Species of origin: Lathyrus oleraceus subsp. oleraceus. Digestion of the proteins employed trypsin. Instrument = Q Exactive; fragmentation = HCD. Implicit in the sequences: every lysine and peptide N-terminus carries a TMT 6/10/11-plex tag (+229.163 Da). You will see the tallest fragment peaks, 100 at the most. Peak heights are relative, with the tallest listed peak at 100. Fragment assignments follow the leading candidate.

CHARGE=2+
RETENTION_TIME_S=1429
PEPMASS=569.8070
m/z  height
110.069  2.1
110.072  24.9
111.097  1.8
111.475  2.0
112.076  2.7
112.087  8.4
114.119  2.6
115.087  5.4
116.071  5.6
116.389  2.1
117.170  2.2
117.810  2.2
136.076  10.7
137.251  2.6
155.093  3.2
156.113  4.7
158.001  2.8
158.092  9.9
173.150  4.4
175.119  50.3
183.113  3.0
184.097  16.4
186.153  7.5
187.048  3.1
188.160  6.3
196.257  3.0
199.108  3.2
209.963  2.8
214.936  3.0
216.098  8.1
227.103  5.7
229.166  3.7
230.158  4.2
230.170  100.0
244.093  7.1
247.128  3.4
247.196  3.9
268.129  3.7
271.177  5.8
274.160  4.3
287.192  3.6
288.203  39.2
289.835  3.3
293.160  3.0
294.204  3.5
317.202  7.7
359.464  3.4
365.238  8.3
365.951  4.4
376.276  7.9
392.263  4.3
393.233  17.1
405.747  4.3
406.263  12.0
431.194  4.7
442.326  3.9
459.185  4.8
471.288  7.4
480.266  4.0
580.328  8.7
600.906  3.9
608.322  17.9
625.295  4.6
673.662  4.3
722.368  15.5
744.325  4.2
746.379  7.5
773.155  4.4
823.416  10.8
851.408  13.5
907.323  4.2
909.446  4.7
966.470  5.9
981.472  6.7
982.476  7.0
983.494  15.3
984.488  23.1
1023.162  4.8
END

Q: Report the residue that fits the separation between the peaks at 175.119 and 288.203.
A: Gap 113.084: leucine or isoleucine (L/I), residue mass 113.084.

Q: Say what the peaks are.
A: 175.119 is y1 +R | 288.203 is y2 +I | 746.379 is y6 | 393.233 is b1 +Y | 480.266 is b2 +S | 608.322 is b3 +Q | 722.368 is b4 +N | 851.408 is b5 +E | 158.092 is y1-NH3 | 271.177 is y2-NH3 | 365.238 is a1 | 580.328 is a3 | 823.416 is a5 | 459.185 is int. SQNE | 112.087 is immonium R-NH3 | 136.076 is immonium Y | 230.170 is intact tag

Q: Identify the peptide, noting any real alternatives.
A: YSQNEIR
P(correct): 98%
Not ruled out: none in contention

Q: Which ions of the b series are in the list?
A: b1, b2, b3, b4 and b5.